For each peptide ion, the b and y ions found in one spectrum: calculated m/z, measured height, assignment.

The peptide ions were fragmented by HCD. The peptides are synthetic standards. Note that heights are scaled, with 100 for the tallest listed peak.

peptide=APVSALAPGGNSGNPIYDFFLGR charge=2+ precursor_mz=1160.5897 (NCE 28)
    169.097 : 4 "b2"
    175.119 : 5 "y1"
    232.140 : 12 "y2"
    268.166 : 4 "b3"
    345.224 : 7 "y3"
    355.198 : 17 "b4"
    426.235 : 24 "b5"
    492.293 : 7 "y4"
    539.319 : 65 "b6"
    610.356 : 85 "b7"
    639.361 : 17 "y5"
    754.388 : 10 "y6"
    855.915 : 34 "y16²⁺"
    891.434 : 16 "y17²⁺"
    917.452 : 14 "y7"
    1127.588 : 16 "y9"
    1193.591 : 5 "b14"
    1385.685 : 6 "y12"
    1710.823 : 100 "y16"
    1781.861 : 17 "y17"

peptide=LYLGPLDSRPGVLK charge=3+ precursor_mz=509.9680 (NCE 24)
    147.113 : 1 "y1"
    260.197 : 1 "y2"
    277.155 : 20 "b2"
    378.740 : 5 "y7²⁺"
    390.239 : 2 "b3"
    447.260 : 1 "b4"
    513.340 : 1 "y5"
    541.322 : 13 "y10²⁺"
    569.833 : 43 "y11²⁺"
    626.375 : 100 "y12²⁺"
    669.441 : 1 "y6"
    707.906 : 17 "y13²⁺"
    756.473 : 3 "y7"
    772.424 : 1 "b7"
    871.500 : 2 "y8"
    984.584 : 1 "y9"
    1138.658 : 1 "y11"

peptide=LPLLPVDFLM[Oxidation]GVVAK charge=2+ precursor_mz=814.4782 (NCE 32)
    147.113 : 5 "y1"
    211.144 : 76 "b2"
    218.150 : 6 "y2"
    317.218 : 5 "y3"
    324.228 : 100 "b3"
    437.312 : 23 "b4"
    473.308 : 6 "y5"
    596.326 : 12 "y11²⁺"
    620.344 : 4 "y6"
    652.868 : 6 "y12²⁺"
    733.428 : 2 "y7"
    757.936 : 2 "y14²⁺"
    880.496 : 5 "y8"
    995.523 : 9 "y9"
    1008.613 : 1 "b9"
    1094.591 : 4 "y10"
    1191.644 : 66 "y11"
    1212.670 : 2 "b11"
    1304.728 : 7 "y12"
    1417.812 : 4 "y13"

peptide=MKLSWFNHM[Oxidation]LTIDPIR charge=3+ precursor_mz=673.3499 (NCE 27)
    175.119 : 16 "y1"
    260.143 : 43 "b2"
    373.227 : 21 "b3"
    385.256 : 100 "y3"
    460.259 : 3 "b4"
    487.771 : 2 "y8²⁺"
    500.283 : 13 "y4"
    522.758 : 6 "b8²⁺"
    556.300 : 11 "y9²⁺"
    596.276 : 12 "b9²⁺"
    613.322 : 4 "y10²⁺"
    613.367 : 14 "y5"
    646.338 : 11 "b5"
    652.818 : 10 "b10²⁺"
    686.856 : 14 "y11²⁺"
    703.341 : 6 "b11²⁺"
    714.414 : 26 "y6"
    779.895 : 18 "y12²⁺"
    817.397 : 18 "b13²⁺"
    823.411 : 56 "y13²⁺"
    827.499 : 22 "y7"
    879.953 : 89 "y14²⁺"
    907.449 : 4 "b7"
    944.001 : 5 "y15²⁺"
    974.534 : 12 "y8"
    1111.593 : 3 "y9"

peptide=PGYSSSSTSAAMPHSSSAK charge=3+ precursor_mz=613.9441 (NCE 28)
    147.113 : 7 "y1"
    155.081 : 15 "b2"
    218.150 : 2 "y2"
    308.656 : 5 "y6²⁺"
    318.145 : 11 "b3"
    357.182 : 39 "y7²⁺"
    392.214 : 3 "y4"
    405.177 : 6 "b4"
    422.703 : 8 "y8²⁺"
    458.221 : 4 "y9²⁺"
    479.246 : 8 "y5"
    492.209 : 3 "b5"
    493.740 : 3 "y10²⁺"
    537.256 : 8 "y11²⁺"
    579.241 : 2 "b6"
    587.780 : 5 "y12²⁺"
    616.305 : 11 "y6"
    631.296 : 5 "y13²⁺"
    666.273 : 2 "b7"
    674.812 : 7 "y14²⁺"
    713.358 : 100 "y7"
    718.328 : 11 "y15²⁺"
    761.844 : 17 "y16²⁺"
    768.325 : 2 "b16²⁺"
    843.375 : 11 "y17²⁺"
    844.398 : 19 "y8"
    871.886 : 17 "y18²⁺"
    915.435 : 21 "y9"
    925.390 : 11 "b10"
    986.472 : 8 "y10"
    996.427 : 24 "b11"
    1073.504 : 9 "y11"
    1127.467 : 4 "b12"
    1261.584 : 2 "y13"

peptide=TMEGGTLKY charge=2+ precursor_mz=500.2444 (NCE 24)
    182.081 : 13 "y1"
    233.095 : 38 "b2"
    310.176 : 7 "y2"
    362.138 : 9 "b3"
    384.200 : 1 "y7²⁺"
    409.707 : 3 "b8²⁺"
    419.159 : 1 "b4"
    423.260 : 2 "y3"
    449.721 : 7 "y8²⁺"
    476.181 : 1 "b5"
    524.308 : 1 "y4"
    577.229 : 1 "b6"
    581.329 : 4 "y5"
    638.351 : 25 "y6"
    690.313 : 6 "b7"
    767.393 : 100 "y7"
    818.408 : 7 "b8"
    898.434 : 5 "y8"

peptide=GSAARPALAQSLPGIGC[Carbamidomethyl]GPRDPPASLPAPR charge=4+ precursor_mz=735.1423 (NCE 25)
    175.119 : 2 "y1"
    272.172 : 1 "y2"
    398.227 : 2 "b9²⁺"
    440.262 : 3 "y4"
    443.236 : 2 "b5"
    453.264 : 2 "y9²⁺"
    462.257 : 8 "b10²⁺"
    505.773 : 14 "b11²⁺"
    562.315 : 5 "b12²⁺"
    605.649 : 21 "y18³⁺"
    611.326 : 2 "b7"
    639.352 : 1 "b14²⁺"
    665.865 : 2 "y13²⁺"
    724.404 : 7 "b16²⁺"
    724.410 : 7 "b8"
    745.880 : 1 "y14²⁺"
    774.391 : 6 "y15²⁺"
    776.414 : 2 "y23³⁺"
    795.447 : 8 "b9"
    859.444 : 4 "y17²⁺"
    905.520 : 10 "y9"
    907.970 : 100 "y18²⁺"
    964.512 : 4 "y19²⁺"
    1008.028 : 3 "y20²⁺"
    1010.538 : 9 "b11"
    1123.622 : 12 "b12"

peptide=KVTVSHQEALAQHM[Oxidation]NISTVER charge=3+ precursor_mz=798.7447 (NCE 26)
    175.119 : 30 "y1"
    228.171 : 22 "b2"
    329.218 : 15 "b3"
    428.287 : 21 "b4"
    515.319 : 11 "b5"
    547.304 : 36 "b10²⁺"
    551.769 : 52 "y9²⁺"
    582.822 : 12 "b11²⁺"
    591.310 : 45 "y5"
    646.852 : 19 "b12²⁺"
    651.317 : 24 "y11²⁺"
    652.378 : 16 "b6"
    715.381 : 57 "b13²⁺"
    743.378 : 24 "y13²⁺"
    788.899 : 38 "b14²⁺"
    807.899 : 18 "y14²⁺"
    818.437 : 43 "y7"
    871.928 : 25 "y15²⁺"
    902.462 : 21 "b16²⁺"
    940.458 : 45 "y16²⁺"
    965.472 : 39 "y8"
    983.974 : 85 "y17²⁺"
    1033.508 : 27 "y18²⁺"
    1084.032 : 100 "y19²⁺"
    1093.600 : 17 "b10"
    1102.531 : 14 "y9"
    1110.557 : 20 "b20²⁺"
    1133.566 : 26 "y20²⁺"
    1164.637 : 13 "b11"
    1292.696 : 22 "b12"

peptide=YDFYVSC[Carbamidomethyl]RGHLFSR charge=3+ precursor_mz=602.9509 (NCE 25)
    175.119 : 1 "y1"
    279.098 : 33 "b2"
    330.185 : 1 "y5²⁺"
    409.219 : 3 "y3"
    426.166 : 15 "b3"
    436.746 : 1 "y7²⁺"
    516.761 : 6 "y8²⁺"
    522.303 : 4 "y4"
    560.277 : 42 "y9²⁺"
    589.229 : 4 "b4"
    609.812 : 65 "y10²⁺"
    643.275 : 3 "b10²⁺"
    688.298 : 2 "b5"
    691.343 : 68 "y11²⁺"
    699.817 : 2 "b11²⁺"
    716.384 : 1 "y6"
    764.878 : 100 "y12²⁺"
    822.391 : 54 "y13²⁺"